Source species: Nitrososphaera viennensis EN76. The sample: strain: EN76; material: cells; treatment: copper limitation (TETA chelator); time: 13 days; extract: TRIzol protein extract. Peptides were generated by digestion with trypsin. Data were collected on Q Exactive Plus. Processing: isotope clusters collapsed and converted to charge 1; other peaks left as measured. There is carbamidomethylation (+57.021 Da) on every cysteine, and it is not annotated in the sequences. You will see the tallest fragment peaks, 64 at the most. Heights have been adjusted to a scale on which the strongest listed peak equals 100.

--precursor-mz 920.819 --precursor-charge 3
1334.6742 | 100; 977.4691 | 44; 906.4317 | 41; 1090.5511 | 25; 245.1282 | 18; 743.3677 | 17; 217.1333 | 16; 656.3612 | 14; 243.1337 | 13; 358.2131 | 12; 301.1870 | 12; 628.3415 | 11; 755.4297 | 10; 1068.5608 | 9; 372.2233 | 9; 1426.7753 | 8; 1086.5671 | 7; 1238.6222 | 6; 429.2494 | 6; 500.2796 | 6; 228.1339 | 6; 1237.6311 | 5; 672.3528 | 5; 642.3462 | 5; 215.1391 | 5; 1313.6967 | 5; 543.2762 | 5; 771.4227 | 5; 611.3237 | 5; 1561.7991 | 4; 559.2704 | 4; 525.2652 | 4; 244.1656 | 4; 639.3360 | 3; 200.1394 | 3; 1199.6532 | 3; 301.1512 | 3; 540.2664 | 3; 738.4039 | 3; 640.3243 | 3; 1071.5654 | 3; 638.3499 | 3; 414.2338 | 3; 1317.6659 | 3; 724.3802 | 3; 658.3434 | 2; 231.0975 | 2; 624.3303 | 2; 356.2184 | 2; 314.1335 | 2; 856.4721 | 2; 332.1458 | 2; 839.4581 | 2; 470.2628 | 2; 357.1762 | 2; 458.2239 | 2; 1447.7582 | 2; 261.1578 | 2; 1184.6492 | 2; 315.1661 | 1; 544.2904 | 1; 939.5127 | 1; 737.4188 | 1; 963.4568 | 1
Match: IELSNVVTTEINLPFLAYDQQAGPK
Estimated confidence: 0.99
Modified residues: none
Calculated monoisotopic mass: 2759.4382 Da
Intensity explained: 89%
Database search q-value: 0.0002
Protein's organism: Nitrososphaera viennensis
Neutral mass: 2759.435 Da
Order taken from the database: I1-E2, S4-V6, T9-E10, P24-K25
Peaks accounted for:
1334.6742 | 100 [y12]; 977.4691 | 44 [y9]; 906.4317 | 41 [y8]; 1090.5511 | 25 [y10]; 245.1282 | 18 [int. PF]; 743.3677 | 17 [y7]; 217.1333 | 16 [int. PF-28]; 656.3612 | 14 [b6]; 243.1337 | 13 [b2]; 358.2131 | 12 [int. LPF]; 301.1870 | 12 [y3]; 628.3415 | 11 [y6]; 755.4297 | 10 [b7]; 1068.5608 | 9 [b10-18]; 372.2233 | 9 [y4]; 1426.7753 | 8 [b13]; 1086.5671 | 7 [b10]; 1238.6222 | 6 [none]; 429.2494 | 6 [int. PFLA]; 500.2796 | 6 [y5]; 228.1339 | 6 [int. IN]; 1237.6311 | 5 [y11]; 672.3528 | 5 [none]; 642.3462 | 5 [none]; 215.1391 | 5 [a2]; 1313.6967 | 5 [b12]; 543.2762 | 5 [none]; 771.4227 | 5 [none]; 611.3237 | 5 [none]; 1561.7991 | 4 [y14]; 559.2704 | 4 [none]; 525.2652 | 4 [none]; 244.1656 | 4 [y2]; 639.3360 | 3 [b6-17]; 200.1394 | 3 [int. IN-28]; 1199.6532 | 3 [b11]; 301.1512 | 3 [int. SNV]; 540.2664 | 3 [b5-17]; 738.4039 | 3 [b7-17]; 640.3243 | 3 [none]; 1071.5654 | 3 [none]; 638.3499 | 3 [b6-18]; 414.2338 | 3 [int. LSNV]; 1317.6659 | 3 [none]; 724.3802 | 3 [y13^2]; 658.3434 | 2 [none]; 231.0975 | 2 [int. TE]; 624.3303 | 2 [none]; 356.2184 | 2 [b3]; 314.1335 | 2 [int. TTE-18]; 856.4721 | 2 [b8]; 332.1458 | 2 [int. TTE]; 839.4581 | 2 [b8-17]; 470.2628 | 2 [int. EINL]; 357.1762 | 2 [int. EIN]; 458.2239 | 2 [int. TEIN]; 1447.7582 | 2 [y13]; 261.1578 | 2 [int. FL]; 1184.6492 | 2 [none]; 315.1661 | 1 [int. LSN]; 544.2904 | 1 [none]; 939.5127 | 1 [b9-18]; 737.4188 | 1 [b7-18]; 963.4568 | 1 [none]